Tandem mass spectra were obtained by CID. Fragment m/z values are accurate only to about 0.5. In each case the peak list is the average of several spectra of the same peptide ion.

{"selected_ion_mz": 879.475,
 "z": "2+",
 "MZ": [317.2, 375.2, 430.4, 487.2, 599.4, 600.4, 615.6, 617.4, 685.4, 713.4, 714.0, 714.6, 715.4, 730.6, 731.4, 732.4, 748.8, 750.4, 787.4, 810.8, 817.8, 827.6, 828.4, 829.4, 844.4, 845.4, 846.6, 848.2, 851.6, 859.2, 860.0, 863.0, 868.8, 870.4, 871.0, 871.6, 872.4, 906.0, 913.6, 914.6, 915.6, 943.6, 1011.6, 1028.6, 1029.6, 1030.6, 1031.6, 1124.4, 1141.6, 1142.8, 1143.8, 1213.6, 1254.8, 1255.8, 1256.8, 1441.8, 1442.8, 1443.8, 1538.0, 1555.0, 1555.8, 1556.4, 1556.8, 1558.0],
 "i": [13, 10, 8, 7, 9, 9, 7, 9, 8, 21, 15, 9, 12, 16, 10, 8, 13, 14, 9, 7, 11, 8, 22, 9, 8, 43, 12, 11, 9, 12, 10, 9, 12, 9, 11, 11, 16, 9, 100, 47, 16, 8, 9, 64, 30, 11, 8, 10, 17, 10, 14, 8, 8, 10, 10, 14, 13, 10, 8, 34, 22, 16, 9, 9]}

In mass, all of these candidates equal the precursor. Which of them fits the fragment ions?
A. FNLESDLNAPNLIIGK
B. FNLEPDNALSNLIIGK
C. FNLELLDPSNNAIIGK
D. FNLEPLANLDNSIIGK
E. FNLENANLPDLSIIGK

C: FNLELLDPSNNAIIGK. Matching b and y ions: 7 for A, 7 for B, 15 for C, 10 for D and 7 for E.

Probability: 0.99
Annotated peaks:
y9 913.6
y10 1028.6
y9 M+1 914.6
b7 845.4
b14 1555.0
b7-NH3 828.4
b14 M+1 1555.8
b6-NH3 713.4
y11 1141.6
b6 730.6
b10 1143.8
b13 1441.8
b13 M+1 1442.8
y3 317.2
b7 M+1 846.6
b3 375.2
b9-H2O or y10-NH3 1011.6
b5-H2O 599.4
b5 617.4
precursor-H2O++ 870.4
b7-NH3 M+1 829.4
b14-NH3 1538.0
y4 430.4
b7-H2O 827.6
y12 1254.8
b4-NH3 487.2
y6 615.6